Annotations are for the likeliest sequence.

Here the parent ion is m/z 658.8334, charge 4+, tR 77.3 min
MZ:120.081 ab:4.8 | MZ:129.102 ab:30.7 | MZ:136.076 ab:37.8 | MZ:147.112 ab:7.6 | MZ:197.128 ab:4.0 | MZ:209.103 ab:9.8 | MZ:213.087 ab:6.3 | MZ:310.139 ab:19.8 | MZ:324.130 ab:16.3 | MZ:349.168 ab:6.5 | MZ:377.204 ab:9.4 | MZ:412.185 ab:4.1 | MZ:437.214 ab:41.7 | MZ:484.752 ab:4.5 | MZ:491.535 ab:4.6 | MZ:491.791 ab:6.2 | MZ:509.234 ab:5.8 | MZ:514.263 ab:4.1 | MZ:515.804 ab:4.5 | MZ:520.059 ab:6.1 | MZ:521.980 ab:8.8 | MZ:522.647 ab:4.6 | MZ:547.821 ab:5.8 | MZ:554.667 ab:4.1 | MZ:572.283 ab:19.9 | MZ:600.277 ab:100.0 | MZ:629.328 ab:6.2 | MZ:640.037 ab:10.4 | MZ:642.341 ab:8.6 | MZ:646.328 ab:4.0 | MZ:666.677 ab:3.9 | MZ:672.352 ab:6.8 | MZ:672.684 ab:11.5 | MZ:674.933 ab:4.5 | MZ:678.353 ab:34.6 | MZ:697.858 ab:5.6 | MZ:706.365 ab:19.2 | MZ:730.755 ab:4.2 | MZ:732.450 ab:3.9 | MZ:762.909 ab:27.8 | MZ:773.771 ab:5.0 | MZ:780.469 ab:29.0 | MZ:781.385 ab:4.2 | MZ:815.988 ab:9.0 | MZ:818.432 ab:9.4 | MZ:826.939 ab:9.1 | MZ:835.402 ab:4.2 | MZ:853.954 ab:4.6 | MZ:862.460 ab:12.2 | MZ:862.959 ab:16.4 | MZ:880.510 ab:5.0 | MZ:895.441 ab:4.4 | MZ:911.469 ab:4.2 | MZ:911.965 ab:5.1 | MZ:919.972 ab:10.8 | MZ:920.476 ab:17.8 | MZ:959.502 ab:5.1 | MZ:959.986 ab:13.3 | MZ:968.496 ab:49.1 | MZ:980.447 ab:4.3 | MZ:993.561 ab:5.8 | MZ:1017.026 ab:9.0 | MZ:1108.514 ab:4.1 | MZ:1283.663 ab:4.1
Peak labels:
b5	600.277
y17(2+)	968.496
b4	437.214
imm(Y)	136.076
y18(3+)	678.353
y1-H2O	129.102
y13(2+)	762.909
a5	572.283
int(PPD)	310.139
y12(2+)	706.365
y16(2+)+i	920.476
y15(2+)+i	862.959
b3	324.130
y17-NH3(2+)	959.986
y15(2+)	862.460
y16(2+)	919.972
b2	209.103
y3	377.204
y14-NH3(2+)	818.432
y14(2+)	826.939
y18(2+)	1017.026
y11(2+)	642.341
y1	147.112
b6(2+)	349.168
int(PD)	213.087
int(PPDAQ)	509.234
y12-NH3(2+)	697.858
b9	980.447
y11	1283.663
y4	514.263
int(PDAQ)	412.185
b10	1108.514
First choice: HADIYPPDAQLQDIQRAVSHTEK
Estimated confidence: 99%
Elemental formula: C114H178N34O38 | Calculated mass: 2631.3041 Da | Explained intensity: 74% | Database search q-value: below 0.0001 | Source protein: Zinc finger RNA-binding protein isoform X1 (LOC113503285, A0A7E5WJM6) | Residues: 540-562 | Organism: Trichoplusia ni

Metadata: Sample species: Trichoplusia ni. Sample details: strain: High Five cells; material: purified recombinant human UBR4/KCMF1/CALM1 complex with copurified insect proteins; extract: HisTrap affinity and size-exclusion purification. Peptides were generated by digestion with trypsin. These are HCD spectra acquired on Orbitrap Exploris 480.